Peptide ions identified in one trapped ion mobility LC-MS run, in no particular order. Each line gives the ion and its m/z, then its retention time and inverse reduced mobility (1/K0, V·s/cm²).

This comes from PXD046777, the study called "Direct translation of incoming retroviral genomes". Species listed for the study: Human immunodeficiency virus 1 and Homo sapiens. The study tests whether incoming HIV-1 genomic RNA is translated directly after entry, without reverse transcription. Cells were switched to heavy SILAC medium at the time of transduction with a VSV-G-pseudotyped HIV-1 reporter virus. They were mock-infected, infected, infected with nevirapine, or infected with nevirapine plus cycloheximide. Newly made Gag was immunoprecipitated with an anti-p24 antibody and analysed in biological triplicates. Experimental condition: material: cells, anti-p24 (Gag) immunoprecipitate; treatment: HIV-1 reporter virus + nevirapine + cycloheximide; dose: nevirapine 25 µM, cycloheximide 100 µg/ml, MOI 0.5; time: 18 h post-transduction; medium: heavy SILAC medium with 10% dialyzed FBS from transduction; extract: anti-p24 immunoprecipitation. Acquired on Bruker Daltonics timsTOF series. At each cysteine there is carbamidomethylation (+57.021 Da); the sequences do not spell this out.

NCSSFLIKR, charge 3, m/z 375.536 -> 1/K0 0.715, RT 10.4 min
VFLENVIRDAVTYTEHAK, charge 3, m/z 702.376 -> 1/K0 0.947, RT 34.0 min
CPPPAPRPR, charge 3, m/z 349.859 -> 1/K0 0.723, RT 4.4 min
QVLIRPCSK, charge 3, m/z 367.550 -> 1/K0 0.723, RT 6.6 min
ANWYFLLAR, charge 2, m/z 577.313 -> 1/K0 0.909, RT 33.7 min
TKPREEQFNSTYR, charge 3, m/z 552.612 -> 1/K0 0.792, RT 5.1 min
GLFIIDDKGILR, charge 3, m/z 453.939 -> 1/K0 0.788, RT 30.1 min
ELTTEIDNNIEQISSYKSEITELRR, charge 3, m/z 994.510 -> 1/K0 1.035, RT 30.5 min
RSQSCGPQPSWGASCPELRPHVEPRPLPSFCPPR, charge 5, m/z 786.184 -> 1/K0 1.099, RT 21.1 min
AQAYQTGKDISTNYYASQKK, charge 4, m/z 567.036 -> 1/K0 0.909, RT 8.8 min
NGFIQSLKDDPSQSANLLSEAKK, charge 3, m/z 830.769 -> 1/K0 1.090, RT 22.9 min
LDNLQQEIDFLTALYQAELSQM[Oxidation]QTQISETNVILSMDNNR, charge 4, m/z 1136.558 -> 1/K0 1.263, RT 41.9 min
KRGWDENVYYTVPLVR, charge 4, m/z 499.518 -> 1/K0 0.826, RT 22.5 min